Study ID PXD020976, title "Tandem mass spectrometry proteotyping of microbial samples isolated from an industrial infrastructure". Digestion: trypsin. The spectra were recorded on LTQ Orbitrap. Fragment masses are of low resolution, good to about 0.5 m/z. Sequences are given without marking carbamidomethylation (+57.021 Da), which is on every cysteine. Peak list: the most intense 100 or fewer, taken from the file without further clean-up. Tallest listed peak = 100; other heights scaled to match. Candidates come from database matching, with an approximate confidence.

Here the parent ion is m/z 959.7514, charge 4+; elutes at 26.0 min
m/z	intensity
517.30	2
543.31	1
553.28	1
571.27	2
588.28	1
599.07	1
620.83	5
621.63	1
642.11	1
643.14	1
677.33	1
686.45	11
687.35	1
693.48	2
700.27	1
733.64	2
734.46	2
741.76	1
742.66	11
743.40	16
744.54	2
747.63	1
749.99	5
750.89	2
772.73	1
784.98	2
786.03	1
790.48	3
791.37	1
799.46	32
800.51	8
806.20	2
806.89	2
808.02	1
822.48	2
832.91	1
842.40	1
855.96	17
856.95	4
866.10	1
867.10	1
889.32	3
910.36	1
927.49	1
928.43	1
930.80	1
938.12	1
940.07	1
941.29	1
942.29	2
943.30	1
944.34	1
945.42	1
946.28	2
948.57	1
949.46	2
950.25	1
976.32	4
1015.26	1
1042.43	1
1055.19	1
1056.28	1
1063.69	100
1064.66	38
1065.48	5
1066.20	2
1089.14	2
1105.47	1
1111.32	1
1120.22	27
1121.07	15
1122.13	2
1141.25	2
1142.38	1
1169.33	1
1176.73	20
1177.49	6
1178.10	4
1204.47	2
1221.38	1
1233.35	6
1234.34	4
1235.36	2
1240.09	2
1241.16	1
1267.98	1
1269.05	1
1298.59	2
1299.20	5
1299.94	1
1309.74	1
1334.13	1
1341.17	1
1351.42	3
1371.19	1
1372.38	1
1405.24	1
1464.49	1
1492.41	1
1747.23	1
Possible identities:
#1 EVAEAVKEADVVMILLPDEQIADVYKNEVHNNIK 90%
Mods: none | Elemental formula: C169H275N43O56S | Calculated monoisotopic mass: 3834.9714 Da | Intensity explained: 51% | Cleavages seen: 6 of 33 | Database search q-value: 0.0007 | From protein: Ketol-acid reductoisomerase (NADP(+)) (ilvC, A0A1C0XFX7) | Protein positions: 65-98 | Order taken from the database: E1-V12, P17-D23, V24-K34
Annotated peaks: 686.45 b13^2; 742.66 b14^2; 799.46 b15^2; 855.96 b16^2; 949.46 y8-H2O; 1063.69 y18^2; 1120.22 y19^2; 1176.73 y20^2; 1233.35 y21^2; 1240.09 b23^2; 1298.59 y22^2